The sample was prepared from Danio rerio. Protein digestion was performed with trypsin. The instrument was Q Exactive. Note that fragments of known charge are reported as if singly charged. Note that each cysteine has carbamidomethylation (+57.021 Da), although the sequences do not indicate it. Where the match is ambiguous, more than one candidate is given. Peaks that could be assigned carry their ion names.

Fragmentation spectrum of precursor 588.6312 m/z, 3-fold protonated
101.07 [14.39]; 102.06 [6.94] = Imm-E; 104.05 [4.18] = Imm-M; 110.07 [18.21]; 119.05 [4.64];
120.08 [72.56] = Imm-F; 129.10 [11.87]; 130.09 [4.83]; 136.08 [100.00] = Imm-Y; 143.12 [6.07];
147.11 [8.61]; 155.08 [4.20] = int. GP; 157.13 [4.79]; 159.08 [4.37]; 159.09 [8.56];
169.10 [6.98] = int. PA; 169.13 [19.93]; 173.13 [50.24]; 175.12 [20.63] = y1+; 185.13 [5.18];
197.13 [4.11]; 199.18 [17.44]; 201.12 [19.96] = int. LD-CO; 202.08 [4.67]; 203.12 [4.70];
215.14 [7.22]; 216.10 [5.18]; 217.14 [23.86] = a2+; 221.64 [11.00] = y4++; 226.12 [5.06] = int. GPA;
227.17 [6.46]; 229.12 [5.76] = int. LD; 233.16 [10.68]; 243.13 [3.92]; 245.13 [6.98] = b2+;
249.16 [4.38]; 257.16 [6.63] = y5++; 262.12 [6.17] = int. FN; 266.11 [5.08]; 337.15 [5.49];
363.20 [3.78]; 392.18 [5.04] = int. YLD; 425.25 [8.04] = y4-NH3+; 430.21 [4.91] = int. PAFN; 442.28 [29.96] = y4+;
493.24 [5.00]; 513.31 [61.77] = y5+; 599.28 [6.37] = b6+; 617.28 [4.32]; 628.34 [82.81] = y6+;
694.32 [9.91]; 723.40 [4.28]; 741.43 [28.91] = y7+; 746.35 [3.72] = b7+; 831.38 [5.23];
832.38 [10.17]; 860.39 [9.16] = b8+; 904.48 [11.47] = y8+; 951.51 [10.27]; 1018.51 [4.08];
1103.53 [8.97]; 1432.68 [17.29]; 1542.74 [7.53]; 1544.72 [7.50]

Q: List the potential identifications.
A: IMEGPAFNYLDAPAVR
Conf.: 99%
Next best: nothing close

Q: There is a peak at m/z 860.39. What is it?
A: For m/z 860.39, the assignment is b8+: the first 8 residues (IMEGPAFN), charge 1+.